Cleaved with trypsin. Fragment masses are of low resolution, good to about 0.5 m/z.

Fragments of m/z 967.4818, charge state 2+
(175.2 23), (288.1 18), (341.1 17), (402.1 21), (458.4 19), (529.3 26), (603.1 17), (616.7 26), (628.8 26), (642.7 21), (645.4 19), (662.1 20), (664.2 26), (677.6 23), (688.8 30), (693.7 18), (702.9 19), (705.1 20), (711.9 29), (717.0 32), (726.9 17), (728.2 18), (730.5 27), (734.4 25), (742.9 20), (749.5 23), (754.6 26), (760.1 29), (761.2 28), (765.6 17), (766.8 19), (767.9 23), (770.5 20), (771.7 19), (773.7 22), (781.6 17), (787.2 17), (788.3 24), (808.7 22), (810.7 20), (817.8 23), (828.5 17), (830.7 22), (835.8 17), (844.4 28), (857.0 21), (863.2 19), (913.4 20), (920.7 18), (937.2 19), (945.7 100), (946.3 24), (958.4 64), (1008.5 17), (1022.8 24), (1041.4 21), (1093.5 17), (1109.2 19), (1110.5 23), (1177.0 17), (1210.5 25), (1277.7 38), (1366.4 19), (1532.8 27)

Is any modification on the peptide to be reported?
Modifications to report: none.

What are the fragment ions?
175.2 = y1, 288.1 = y2, 402.1 = b4, 458.4 = y4-H2O, 734.4 = y7-NH3, 754.6 = b8, 773.7 = b17++, 958.4 = precursor-H2O++, 1093.5 = y11, 1277.7 = y13, 1532.8 = y16

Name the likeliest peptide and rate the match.
- GTSRPGTPSAEAASTSSTLR - 99%